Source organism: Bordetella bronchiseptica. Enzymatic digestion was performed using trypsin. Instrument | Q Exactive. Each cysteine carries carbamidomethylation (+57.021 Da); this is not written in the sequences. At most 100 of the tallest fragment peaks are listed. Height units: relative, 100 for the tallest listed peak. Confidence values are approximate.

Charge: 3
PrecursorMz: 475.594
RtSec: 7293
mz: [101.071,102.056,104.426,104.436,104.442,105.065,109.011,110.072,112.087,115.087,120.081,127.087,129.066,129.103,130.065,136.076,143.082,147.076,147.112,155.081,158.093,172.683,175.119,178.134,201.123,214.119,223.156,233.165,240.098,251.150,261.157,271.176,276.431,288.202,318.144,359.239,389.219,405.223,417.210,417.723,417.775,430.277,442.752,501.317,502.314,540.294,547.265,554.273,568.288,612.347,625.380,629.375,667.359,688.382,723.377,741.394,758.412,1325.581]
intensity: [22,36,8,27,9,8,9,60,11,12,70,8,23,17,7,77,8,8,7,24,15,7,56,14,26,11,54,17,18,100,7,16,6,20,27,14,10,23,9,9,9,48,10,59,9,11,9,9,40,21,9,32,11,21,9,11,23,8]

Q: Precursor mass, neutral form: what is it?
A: A neutral mass of 1423.760 Da follows from (m/z − 1.00728) × 3.

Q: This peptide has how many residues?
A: The peptide is 13 residues long.

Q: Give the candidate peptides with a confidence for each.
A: HLPGYVEQAAALR (confidence 99%)

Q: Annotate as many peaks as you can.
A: 175.119 y1, 288.202 y2, 359.239 y3, 430.277 y4, 501.317 y5, 629.375 y6, 758.412 y7, 251.150 b2, 405.223 b4, 568.288 b5, 667.359 b6, 158.093 y1-NH3, 271.176 y2-NH3, 612.347 y6-NH3, 741.394 y7-NH3, 223.156 a2, 540.294 a5, 115.087 AA-CO internal, 127.087 PG-CO internal, 143.082 AA internal, 155.081 PG internal, 214.119 AAA internal, 318.144 PGY internal, 417.210 PGYV internal, 101.071 imm. Q, 102.056 imm. E, 110.072 imm. H, 112.087 imm. R-NH3, 136.076 imm. Y

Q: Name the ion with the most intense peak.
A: m/z 251.150 is labelled b2, which refers to the first 2 residues (HL), charge 1+.

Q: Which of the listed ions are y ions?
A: y1, y2, y3, y4, y5, y6 and y7.